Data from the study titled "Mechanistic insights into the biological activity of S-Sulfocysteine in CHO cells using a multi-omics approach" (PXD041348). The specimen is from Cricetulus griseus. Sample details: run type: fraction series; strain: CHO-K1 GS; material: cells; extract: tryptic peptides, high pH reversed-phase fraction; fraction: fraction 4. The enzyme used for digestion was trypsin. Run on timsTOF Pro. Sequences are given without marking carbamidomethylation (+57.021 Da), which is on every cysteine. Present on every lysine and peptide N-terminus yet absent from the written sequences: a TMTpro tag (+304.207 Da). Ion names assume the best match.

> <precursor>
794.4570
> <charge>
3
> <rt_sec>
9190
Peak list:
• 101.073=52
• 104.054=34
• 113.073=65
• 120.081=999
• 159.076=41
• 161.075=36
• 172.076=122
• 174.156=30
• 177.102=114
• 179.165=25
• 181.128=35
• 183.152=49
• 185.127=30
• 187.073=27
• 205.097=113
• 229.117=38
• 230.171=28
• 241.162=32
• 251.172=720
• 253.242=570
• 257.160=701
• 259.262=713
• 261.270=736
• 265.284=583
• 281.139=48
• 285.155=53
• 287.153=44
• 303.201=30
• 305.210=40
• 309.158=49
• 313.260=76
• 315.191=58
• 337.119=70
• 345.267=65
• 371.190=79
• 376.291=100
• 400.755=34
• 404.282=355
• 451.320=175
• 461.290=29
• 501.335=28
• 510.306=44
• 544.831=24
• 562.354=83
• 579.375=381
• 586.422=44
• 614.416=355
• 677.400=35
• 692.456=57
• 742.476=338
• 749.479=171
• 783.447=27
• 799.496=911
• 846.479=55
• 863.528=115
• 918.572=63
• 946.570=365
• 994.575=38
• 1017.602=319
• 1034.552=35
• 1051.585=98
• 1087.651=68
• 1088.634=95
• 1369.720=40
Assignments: 104.05 immonium M, 120.08 immonium F, 177.10 int. GF-CO, 185.13 int. AL, 205.10 int. GF, 285.16 int. NGI, 371.19 int. ALEG, 376.29 a1, 404.28 b1, 451.32 y1, 501.34 b2, 562.35 y2-NH3, 579.38 y2, 586.42 a3, 614.42 b3, 692.46 y3, 742.48 b4, 749.48 y4, 799.50 b5, 863.53 y5, 918.57 a6, 946.57 b6, 994.58 y6, 1017.60 b7, 1034.55 y7-NH3, 1051.59 y7, 1088.63 b8
Suggested sequence: VPLQGFAALEGMNGIQK
Confidence in the match: very high, 99%
Modifications: only the fixed ones
Chemical formula: C95[13C]14H179N23[15N]4O29S
Calculated monoisotopic mass: 2380.3434 Da
Share of listed intensity explained: 50%
Neutral mass: 2380.349 Da